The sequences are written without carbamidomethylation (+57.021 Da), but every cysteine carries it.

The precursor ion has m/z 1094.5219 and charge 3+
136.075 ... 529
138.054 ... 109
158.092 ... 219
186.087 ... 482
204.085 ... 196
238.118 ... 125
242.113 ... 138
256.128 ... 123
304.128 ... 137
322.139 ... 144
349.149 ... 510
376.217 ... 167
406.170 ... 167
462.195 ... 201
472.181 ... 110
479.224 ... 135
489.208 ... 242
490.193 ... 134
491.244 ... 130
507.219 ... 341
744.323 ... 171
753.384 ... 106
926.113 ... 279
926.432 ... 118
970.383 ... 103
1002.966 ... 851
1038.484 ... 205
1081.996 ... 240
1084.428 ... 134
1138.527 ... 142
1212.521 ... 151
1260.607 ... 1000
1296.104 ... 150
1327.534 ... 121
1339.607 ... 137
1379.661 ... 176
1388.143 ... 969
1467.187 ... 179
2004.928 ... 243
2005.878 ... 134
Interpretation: NAYGTPSAPFLSAPPEQLLDKNGFCDDATGK
Chance of being right: 0.99
Molecular formula: C144H217N37O49S | Monoisotopic mass: 3280.5347 Da | Precursor error: +2.8 ppm | Share of listed intensity explained: 85% | Backbone bonds with an ion: 16 of 30 | From protein: Thylakoid lumenal protein TL20.3, chloroplastic (AXG93_2556s1120, A0A176VEU9) | Measured neutral mass: 3280.544 Da
Assignments: 136.075 = immonium Y, 158.092 = a2, 186.087 = b2, 238.118 = internal GTP-H2O, 256.128 = internal GTP, 304.128 = internal YGT-H2O, 322.139 = internal YGT, 349.149 = b3, 376.217 = y4, 406.170 = b4, 479.224 = a5, 489.208 = b5-H2O, 490.193 = b5-NH3, 491.244 = y5, 507.219 = b5, 744.323 = b8-H2O, 970.383 = y9, 1002.966 = y18++, 1038.484 = y19++, 1081.996 = y20++, 1084.428 = y10, 1138.527 = y21++, 1212.521 = y11, 1260.607 = y23++, 1296.104 = y24++, 1327.534 = y12, 1379.661 = y26-NH3++, 1388.143 = y26++, 1467.187 = y28++, 2004.928 = y18

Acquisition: Source species: Marchantia polymorpha. Sample conditions: run type: fraction series; material: thallus with rhizoids; pooled conditions: Tak-1, Tak-2, Mpfer-1, Mpmri-1; extract: strong cation exchange fractionation; fraction: SCX fraction 6. The proteins had been digested by trypsin. Acquired on Q Exactive Plus with HCD.